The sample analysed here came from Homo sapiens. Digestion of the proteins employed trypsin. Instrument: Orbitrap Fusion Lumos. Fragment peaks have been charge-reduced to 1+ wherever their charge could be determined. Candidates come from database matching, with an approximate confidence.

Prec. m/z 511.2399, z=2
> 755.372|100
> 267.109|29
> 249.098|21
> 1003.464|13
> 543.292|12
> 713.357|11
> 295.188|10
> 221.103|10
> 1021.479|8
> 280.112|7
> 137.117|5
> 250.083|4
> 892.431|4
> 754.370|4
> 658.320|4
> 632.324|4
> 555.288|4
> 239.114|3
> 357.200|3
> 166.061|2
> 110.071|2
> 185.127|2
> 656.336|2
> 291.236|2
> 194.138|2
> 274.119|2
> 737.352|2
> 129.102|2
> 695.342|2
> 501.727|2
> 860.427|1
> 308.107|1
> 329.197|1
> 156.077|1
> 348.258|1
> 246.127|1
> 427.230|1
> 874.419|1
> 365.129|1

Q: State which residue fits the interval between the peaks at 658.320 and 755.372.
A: Delta = 97.052; match: proline (P) (residue mass 97.053).

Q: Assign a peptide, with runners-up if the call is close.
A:
1. EHPDAWTR[Label:13C(6)15N(4)], probability 99%

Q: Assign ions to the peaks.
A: imm. H 110.071, y1 185.127, a2 239.114, b2-18 249.098, b2 267.109, y4 543.292, y5 658.320, y6 755.372, y7-18 874.419, y7 892.431, parent 1021.479

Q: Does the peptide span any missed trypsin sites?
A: Zero missed sites.